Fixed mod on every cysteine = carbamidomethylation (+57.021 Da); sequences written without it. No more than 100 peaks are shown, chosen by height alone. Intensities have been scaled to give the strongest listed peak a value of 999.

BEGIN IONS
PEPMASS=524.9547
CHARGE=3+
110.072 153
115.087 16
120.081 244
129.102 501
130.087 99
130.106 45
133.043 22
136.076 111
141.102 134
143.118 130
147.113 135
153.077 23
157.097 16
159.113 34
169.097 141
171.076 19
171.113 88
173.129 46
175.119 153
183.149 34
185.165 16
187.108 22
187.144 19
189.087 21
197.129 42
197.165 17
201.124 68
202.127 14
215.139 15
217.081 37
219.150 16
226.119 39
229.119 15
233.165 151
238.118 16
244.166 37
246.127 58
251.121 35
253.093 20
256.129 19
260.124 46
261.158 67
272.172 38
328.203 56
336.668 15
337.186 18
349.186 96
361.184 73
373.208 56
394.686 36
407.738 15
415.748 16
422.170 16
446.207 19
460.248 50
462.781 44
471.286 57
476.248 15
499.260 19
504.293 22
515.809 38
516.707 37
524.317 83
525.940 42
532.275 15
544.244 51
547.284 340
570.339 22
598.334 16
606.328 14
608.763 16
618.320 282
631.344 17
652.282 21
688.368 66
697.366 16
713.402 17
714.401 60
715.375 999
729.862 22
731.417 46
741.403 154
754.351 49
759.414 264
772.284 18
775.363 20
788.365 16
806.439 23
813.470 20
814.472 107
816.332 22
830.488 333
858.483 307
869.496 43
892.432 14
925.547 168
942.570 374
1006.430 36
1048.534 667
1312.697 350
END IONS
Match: FISRPASVPASVGER, 99%
Modified residues: none; Mass error: +0.2 ppm; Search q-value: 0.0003; Source protein: Uncharacterized protein (NEMVEDRAFT_v1g221241, A7T272); Neutral mass: 1571.842 Da; Stretches of unproven order: F1-I2, S3-R4, P5-S7, G13-E14
Peak labels:
| m/z | ion |
|---|---|
| 175.119 | y1 |
| 361.184 | y3 |
| 460.248 | y4 |
| 547.284 | y5 |
| 618.320 | y6 |
| 715.375 | y7 |
| 1312.697 | y13 |
| 261.158 | b2 |
| 504.293 | b4 |
| 759.414 | b7 |
| 858.483 | b8 |
| 697.366 | y7-H2O |
| 349.186 | y7-H2O²⁺ |
| 741.403 | b7-H2O |
| 233.165 | a2 |
| 731.417 | a7 |
| 830.488 | a8 |
| 129.102 | int. VG-CO |
| 141.102 | int. PA-CO |
| 157.097 | int. VG |
| 159.113 | int. SV-CO |
| 169.097 | int. PA |
| 173.129 | int. IS-CO |
| 187.108 | int. SV |
| 197.129 | int. VP |
| 201.124 | int. IS |
| 238.118 | int. PAS-H2O |
| 256.129 | int. PAS |
| 120.081 | F immonium |
| 130.106 | int. VG-CO isotope |
| 202.127 | int. IS isotope |

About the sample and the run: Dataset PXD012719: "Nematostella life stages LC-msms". Sample: Nematostella vectensis. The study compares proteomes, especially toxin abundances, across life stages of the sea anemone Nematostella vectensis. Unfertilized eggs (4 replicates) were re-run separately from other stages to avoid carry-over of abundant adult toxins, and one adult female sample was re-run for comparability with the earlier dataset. Enzymatic digestion was performed using trypsin. Instrument = Q Exactive. Note that fragments of known charge are reported as if singly charged.